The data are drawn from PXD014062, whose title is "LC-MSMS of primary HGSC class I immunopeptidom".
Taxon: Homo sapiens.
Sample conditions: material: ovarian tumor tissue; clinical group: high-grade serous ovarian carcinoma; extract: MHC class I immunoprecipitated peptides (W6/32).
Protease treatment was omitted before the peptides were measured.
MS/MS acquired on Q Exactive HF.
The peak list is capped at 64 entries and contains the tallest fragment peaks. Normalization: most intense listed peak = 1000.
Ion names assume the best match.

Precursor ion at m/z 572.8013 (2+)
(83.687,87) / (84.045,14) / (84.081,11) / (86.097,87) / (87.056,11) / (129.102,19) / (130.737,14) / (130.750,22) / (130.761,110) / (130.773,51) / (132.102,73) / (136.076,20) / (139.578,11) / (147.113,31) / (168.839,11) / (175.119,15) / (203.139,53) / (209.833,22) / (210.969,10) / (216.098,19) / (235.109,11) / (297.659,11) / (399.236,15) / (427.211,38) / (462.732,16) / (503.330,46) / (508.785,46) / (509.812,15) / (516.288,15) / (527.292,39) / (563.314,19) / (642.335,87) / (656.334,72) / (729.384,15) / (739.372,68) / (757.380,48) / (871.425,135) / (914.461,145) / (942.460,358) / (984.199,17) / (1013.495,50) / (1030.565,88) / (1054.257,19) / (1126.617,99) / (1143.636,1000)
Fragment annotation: 942.460 [b8], 914.461 [a8], 871.425 [b7], 86.097 [Imm-L/I], 132.102 [y1], 656.334 [b5], 739.372 [b6-H2O], 203.139 [y2], 1013.495 [b9], 757.380 [b6], 527.292 [b4], 427.211 [b7-H2O(2+)], 462.732 [b8-H2O(2+)], 729.384 [a6], 399.236 [b3], 84.045 [Imm-E-H2O], 87.056 [Imm-N]
Shortlist:
1) RELQETNAAL, probability 0.99
PTMs: none | Molecular formula: C47H81N15O18 | Theoretical neutral mass: 1143.5884 Da | Share of listed intensity explained: 39% | Bond coverage: 7 of 9 | From protein: Cartilage oligomeric matrix protein (COMP, P49747) | Position in protein: 36-45 | Protein's organism: Homo sapiens | Precursor neutral mass: 1143.588 Da | Order not shown by the fragments: R1-L3